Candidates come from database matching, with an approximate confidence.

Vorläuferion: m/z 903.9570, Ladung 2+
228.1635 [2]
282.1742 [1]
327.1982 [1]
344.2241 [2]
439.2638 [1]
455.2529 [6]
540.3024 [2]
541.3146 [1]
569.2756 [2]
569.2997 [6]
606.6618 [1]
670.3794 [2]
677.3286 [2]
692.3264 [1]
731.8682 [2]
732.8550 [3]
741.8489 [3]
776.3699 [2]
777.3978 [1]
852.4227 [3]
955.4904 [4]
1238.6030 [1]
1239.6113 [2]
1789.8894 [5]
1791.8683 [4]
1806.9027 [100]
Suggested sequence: (cam)-VVAQNPGEPEFHQAVK
Confidence: toss-up, 40%
Precursor neutral mass: 1805.899 Da
Ions assigned: 955.4904 is y8, 1238.6030 is y11, 776.3699 is y14^2, 327.1982 is b3, 455.2529 is b4, 569.2997 is b5, 852.4227 is b8, 1806.9027 is prec, 1239.6113 is y11+i

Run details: Digestion protease: trypsin.